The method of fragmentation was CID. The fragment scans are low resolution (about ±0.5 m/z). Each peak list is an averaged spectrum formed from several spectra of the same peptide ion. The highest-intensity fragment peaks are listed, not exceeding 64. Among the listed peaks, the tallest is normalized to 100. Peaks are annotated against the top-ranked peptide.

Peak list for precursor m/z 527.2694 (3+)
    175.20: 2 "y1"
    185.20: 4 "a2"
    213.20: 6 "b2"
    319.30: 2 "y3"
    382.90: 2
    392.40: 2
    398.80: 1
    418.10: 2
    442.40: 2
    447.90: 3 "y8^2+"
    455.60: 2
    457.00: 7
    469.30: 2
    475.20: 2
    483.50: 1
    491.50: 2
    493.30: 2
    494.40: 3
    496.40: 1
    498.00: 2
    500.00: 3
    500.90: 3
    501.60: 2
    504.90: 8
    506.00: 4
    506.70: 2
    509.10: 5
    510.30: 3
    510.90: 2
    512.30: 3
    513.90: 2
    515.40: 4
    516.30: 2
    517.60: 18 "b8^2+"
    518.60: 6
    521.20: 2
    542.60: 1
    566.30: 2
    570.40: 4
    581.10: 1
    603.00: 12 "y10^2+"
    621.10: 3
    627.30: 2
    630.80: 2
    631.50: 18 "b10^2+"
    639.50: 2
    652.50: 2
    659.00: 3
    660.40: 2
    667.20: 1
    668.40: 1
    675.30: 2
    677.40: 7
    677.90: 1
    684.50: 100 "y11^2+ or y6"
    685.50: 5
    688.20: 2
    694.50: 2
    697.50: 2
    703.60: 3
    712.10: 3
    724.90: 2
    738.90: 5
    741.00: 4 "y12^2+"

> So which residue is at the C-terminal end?
The residue is arginine (R).

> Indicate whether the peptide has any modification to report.
Yes, modified as follows: oxidation on M5.

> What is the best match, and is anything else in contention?
VLYYM(ox)PLHLDGSR 0.99

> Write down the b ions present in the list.
b2, b8 and b10.

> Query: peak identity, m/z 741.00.
The signal at m/z 741.00 is annotated y12^2+: the last 12 residues (LYYMPLHLDGSR), charge 2+.

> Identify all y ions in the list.
y1, y3, y8, y10 and y12.

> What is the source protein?
PDZ domain-containing protein C23G3.12c (SPAC23G3.12c, Q9P7S1), residues 533 to 545.